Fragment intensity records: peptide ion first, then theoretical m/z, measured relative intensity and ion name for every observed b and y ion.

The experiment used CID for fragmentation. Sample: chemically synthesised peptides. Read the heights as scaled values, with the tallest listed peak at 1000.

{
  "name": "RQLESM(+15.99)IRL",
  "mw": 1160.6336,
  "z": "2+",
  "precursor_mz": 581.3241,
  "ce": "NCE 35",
  "ms2": [[264.150, 2, "b4^2+"], [285.167, 71, "b2"], [288.203, 40, "y2"], [381.184, 29, "b6^2+"], [398.251, 83, "b3"], [401.287, 85, "y3"], [437.726, 7, "b7^2+"], [439.244, 9, "y7^2+"], [503.273, 3, "y8^2+"], [515.777, 1000, "b8^2+"], [527.294, 875, "b4"], [548.323, 191, "y4"], [614.326, 83, "b5"], [635.354, 470, "y5"], [761.361, 275, "b6"], [764.397, 79, "y6"], [874.445, 222, "b7"], [877.481, 110, "y7"], [1005.540, 321, "y8"], [1030.546, 1, "b8"]]
}

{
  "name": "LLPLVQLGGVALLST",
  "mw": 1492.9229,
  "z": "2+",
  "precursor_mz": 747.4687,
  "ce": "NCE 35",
  "ms2": [[227.175, 20, "b2"], [320.182, 69, "y3"], [324.228, 35, "b3"], [433.266, 96, "y4"], [437.312, 129, "b4"], [504.303, 244, "y5"], [536.381, 627, "b5"], [603.371, 64, "y6"], [660.393, 116, "y7"], [664.439, 498, "b6"], [717.414, 434, "y8"], [777.523, 564, "b7"], [830.498, 517, "y9"], [834.545, 204, "b8"], [891.566, 88, "b9"], [958.557, 809, "y10"], [990.635, 546, "b10"], [1057.625, 222, "y11"], [1061.672, 432, "b11"], [1170.709, 2, "y12"], [1174.756, 661, "b12"], [1267.762, 27, "y13"], [1287.840, 1000, "b13"], [1374.872, 26, "b14"], [1380.846, 2, "y14"]]
}

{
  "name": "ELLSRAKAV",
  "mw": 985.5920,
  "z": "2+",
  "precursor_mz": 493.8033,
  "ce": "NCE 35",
  "ms2": [[189.123, 181, "y2"], [194.631, 1, "y4^2+"], [243.134, 157, "b2"], [272.682, 1, "y5^2+"], [300.179, 4, "b5^2+"], [316.198, 23, "y6^2+"], [317.218, 43, "y3"], [335.698, 6, "b6^2+"], [356.218, 71, "b3"], [372.740, 242, "y7^2+"], [388.255, 42, "y4"], [399.745, 54, "b7^2+"], [429.282, 214, "y8^2+"], [435.264, 1000, "b8^2+"], [443.250, 170, "b4"], [544.357, 55, "y5"], [599.351, 52, "b5"], [631.389, 334, "y6"], [670.388, 86, "b6"], [744.473, 412, "y7"], [798.483, 315, "b7"], [857.557, 11, "y8"], [869.520, 23, "b8"]]
}

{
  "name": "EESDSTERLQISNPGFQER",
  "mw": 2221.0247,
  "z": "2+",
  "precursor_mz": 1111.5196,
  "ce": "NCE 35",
  "ms2": [[432.220, 4, "y3"], [461.151, 2, "b4"], [524.233, 3, "b9^2+"], [524.265, 3, "y9^2+"], [579.289, 11, "y4"], [588.262, 6, "b10^2+"], [588.294, 6, "y10^2+"], [636.310, 5, "y5"], [688.320, 11, "b12^2+"], [722.886, 186, "y12^2+"], [733.363, 186, "y6"], [778.274, 4, "b7"], [787.408, 18, "y13^2+"], [793.868, 2, "b14^2+"], [822.379, 2, "b15^2+"], [847.406, 48, "y7"], [881.448, 1000, "y15^2+"], [934.375, 125, "b8"], [934.438, 125, "y8"], [938.961, 6, "y16^2+"], [959.943, 7, "b17^2+"], [982.477, 321, "y17^2+"], [1046.998, 20, "y18^2+"], [1047.459, 271, "b9"], [1047.522, 271, "y9"], [1175.517, 69, "b10"], [1175.580, 69, "y10"], [1288.602, 69, "b11"], [1288.664, 69, "y11"], [1375.634, 31, "b12"], [1444.766, 3, "y12"], [1489.677, 65, "b13"], [1573.808, 1, "y13"], [1586.729, 6, "b14"], [1643.751, 3, "b15"], [1790.819, 14, "b16"]]
}

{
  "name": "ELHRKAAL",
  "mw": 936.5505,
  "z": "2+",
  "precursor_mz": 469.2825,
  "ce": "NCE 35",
  "ms2": [[203.139, 107, "y2"], [243.134, 34, "b2"], [268.651, 25, "b4^2+"], [274.176, 30, "y3"], [279.690, 5, "y5^2+"], [332.698, 22, "b5^2+"], [348.219, 621, "y6^2+"], [368.217, 466, "b6^2+"], [380.193, 260, "b3"], [402.271, 106, "y4"], [403.735, 1000, "b7^2+"], [404.761, 979, "y7^2+"], [536.294, 129, "b4"], [558.372, 271, "y5"], [664.389, 90, "b5"], [695.431, 210, "y6"], [735.426, 93, "b6"], [806.463, 28, "b7"], [808.515, 6, "y7"]]
}

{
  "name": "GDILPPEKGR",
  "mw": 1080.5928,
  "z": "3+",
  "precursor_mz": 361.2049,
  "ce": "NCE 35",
  "ms2": [[116.574, 5, "y2^2+"], [173.056, 130, "b2"], [175.119, 91, "y1"], [180.621, 2, "y3^2+"], [232.140, 10, "y2"], [245.143, 9, "y4^2+"], [286.140, 165, "b3"], [293.669, 15, "y5^2+"], [342.195, 1000, "y6^2+"], [398.737, 607, "y7^2+"], [399.224, 537, "b4"], [425.737, 5, "b8^2+"], [455.279, 594, "y8^2+"], [489.278, 7, "y4"], [496.277, 23, "b5"], [512.793, 10, "y9^2+"], [586.331, 5, "y5"], [593.329, 4, "b6"], [683.383, 4, "y6"], [722.372, 1, "b7"], [850.467, 1, "b8"]]
}

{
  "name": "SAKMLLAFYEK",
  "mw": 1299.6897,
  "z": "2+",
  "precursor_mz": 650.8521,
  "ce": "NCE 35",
  "ms2": [[266.152, 2, "b5^2+"], [276.155, 39, "y2"], [287.171, 69, "b3"], [329.166, 1, "y5^2+"], [358.212, 19, "b7^2+"], [418.212, 293, "b4"], [431.746, 4, "b8^2+"], [439.219, 162, "y3"], [442.250, 5, "y7^2+"], [507.770, 4, "y8^2+"], [513.278, 41, "b9^2+"], [531.296, 252, "b5"], [571.818, 1000, "y9^2+"], [577.799, 6, "b10^2+"], [586.287, 265, "y4"], [607.336, 68, "y10^2+"], [644.380, 135, "b6"], [657.324, 262, "y5"], [715.417, 152, "b7"], [770.408, 568, "y6"], [862.486, 119, "b8"], [883.492, 830, "y7"], [1014.533, 887, "y8"], [1025.549, 74, "b9"], [1142.628, 52, "y9"], [1154.591, 100, "b10"], [1213.665, 1, "y10"]]
}

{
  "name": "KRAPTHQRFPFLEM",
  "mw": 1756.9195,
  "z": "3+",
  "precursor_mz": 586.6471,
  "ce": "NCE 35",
  "ms2": [[227.150, 3, "b4^2+"], [279.101, 30, "y2"], [285.203, 7, "b2"], [346.204, 63, "b6^2+"], [356.240, 5, "b3"], [392.185, 15, "y3"], [410.233, 22, "b7^2+"], [453.293, 5, "b4"], [470.241, 10, "y7^2+"], [488.283, 73, "b8^2+"], [534.271, 17, "y8^2+"], [539.253, 14, "y4"], [554.341, 63, "b5"], [561.818, 94, "b9^2+"], [602.800, 14, "y9^2+"], [610.344, 16, "b10^2+"], [636.306, 32, "y5"], [653.324, 4, "y10^2+"], [683.878, 275, "b11^2+"], [691.400, 23, "b6"], [701.850, 10, "y11^2+"], [737.369, 16, "y12^2+"], [740.420, 817, "b12^2+"], [783.375, 27, "y6"], [804.942, 1000, "b13^2+"], [815.420, 31, "y13^2+"], [819.458, 3, "b7"], [939.476, 15, "y7"], [975.560, 3, "b8"], [1067.534, 22, "y8"], [1122.628, 1, "b9"], [1204.593, 1, "y9"], [1479.833, 1, "b12"]]
}

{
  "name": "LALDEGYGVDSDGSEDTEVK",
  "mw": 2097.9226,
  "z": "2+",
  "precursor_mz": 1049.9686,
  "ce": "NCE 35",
  "ms2": [[298.213, 2, "b3"], [375.224, 19, "y3"], [413.239, 45, "b4"], [476.271, 81, "y4"], [533.730, 10, "y10^2+"], [542.282, 46, "b5"], [591.244, 93, "y11^2+"], [591.298, 93, "y5"], [599.304, 32, "b6"], [640.778, 5, "y12^2+"], [669.289, 4, "y13^2+"], [720.341, 68, "y6"], [762.367, 170, "b7"], [779.331, 30, "y15^2+"], [807.373, 71, "y7"], [819.388, 52, "b8"], [843.852, 78, "y16^2+"], [864.395, 333, "y8"], [901.366, 158, "y17^2+"], [918.457, 333, "b9"], [979.421, 140, "y9"], [993.427, 21, "y19^2+"], [1033.484, 210, "b10"], [1066.453, 347, "y10"], [1120.516, 49, "b11"], [1181.480, 992, "y11"], [1235.543, 175, "b12"], [1280.549, 200, "y12"], [1292.564, 22, "b13"], [1337.570, 1000, "y13"], [1379.596, 35, "b14"], [1500.634, 207, "y14"], [1508.639, 50, "b15"], [1557.655, 423, "y15"], [1623.666, 77, "b16"], [1686.698, 124, "y16"], [1724.713, 25, "b17"], [1801.725, 66, "y17"], [1853.756, 59, "b18"], [1914.809, 6, "y18"], [1952.824, 69, "b19"], [1985.846, 1, "y19"]]
}

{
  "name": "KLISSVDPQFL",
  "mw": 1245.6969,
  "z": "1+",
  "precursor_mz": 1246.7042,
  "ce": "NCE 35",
  "ms2": [[355.270, 7, "b3"], [407.229, 2, "y3"], [442.302, 9, "b4"], [504.282, 50, "y4"], [529.334, 15, "b5"], [619.309, 15, "y5"], [628.403, 89, "b6"], [718.377, 2, "y6"], [743.430, 1000, "b7"], [805.409, 7, "y7"], [840.483, 13, "b8"], [892.441, 24, "y8"], [968.541, 87, "b9"], [1005.525, 16, "y9"], [1115.609, 299, "b10"], [1118.609, 14, "y10"]]
}

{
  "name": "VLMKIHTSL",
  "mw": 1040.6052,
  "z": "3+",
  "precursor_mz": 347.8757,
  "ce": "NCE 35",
  "ms2": [[110.071, 1, "immonium H"], [132.102, 27, "y1"], [213.160, 119, "b2"], [219.134, 11, "y2"], [229.124, 1, "y4^2+"], [236.651, 1, "b4^2+"], [285.666, 1, "y5^2+"], [320.182, 19, "y3"], [361.723, 6, "b6^2+"], [412.247, 17, "b7^2+"], [415.234, 1000, "y7^2+"], [455.763, 161, "b8^2+"], [457.241, 19, "y4"], [471.776, 729, "y8^2+"], [472.295, 729, "b4"], [570.325, 12, "y5"], [585.379, 1, "b5"], [698.420, 32, "y6"], [722.438, 1, "b6"], [829.460, 1, "y7"]]
}